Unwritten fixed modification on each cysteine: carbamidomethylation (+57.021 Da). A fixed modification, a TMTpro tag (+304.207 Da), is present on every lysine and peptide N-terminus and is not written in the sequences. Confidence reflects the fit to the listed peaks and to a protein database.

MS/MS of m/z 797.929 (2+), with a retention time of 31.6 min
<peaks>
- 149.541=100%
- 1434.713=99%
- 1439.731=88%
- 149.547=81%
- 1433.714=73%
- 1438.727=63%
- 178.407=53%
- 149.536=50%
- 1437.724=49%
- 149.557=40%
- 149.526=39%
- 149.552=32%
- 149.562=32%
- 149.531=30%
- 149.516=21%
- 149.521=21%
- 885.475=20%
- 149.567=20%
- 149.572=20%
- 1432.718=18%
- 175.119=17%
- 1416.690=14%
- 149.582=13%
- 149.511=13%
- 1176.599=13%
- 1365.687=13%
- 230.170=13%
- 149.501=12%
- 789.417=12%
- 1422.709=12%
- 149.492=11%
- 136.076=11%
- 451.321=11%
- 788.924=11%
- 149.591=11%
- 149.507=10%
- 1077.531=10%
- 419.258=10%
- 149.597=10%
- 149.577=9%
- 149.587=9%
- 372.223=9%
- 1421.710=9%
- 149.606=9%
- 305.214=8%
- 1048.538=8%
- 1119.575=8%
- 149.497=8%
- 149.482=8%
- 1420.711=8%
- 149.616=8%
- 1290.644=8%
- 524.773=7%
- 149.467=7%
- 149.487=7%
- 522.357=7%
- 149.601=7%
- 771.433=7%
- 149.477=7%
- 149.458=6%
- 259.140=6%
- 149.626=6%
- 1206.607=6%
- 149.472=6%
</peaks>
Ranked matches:
- NVD[-18.0106]GVNYASITR	low
What each peak is:
immonium Y 136.076
y1 175.119
y2-NH3 259.140
intact tag 305.214
y3-NH3 372.223
b1 419.258
b5 771.433
prec-H2O^2 788.924
prec-NH3^2 789.417
b6 885.475
b7 1048.538
y10 1077.531
b8 1119.575
y11 1176.599
b9 1206.607

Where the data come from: Derived from Homo sapiens. Proteolysis: trypsin. Peptides were fragmented with HCD and the spectra were recorded on Orbitrap Fusion Lumos.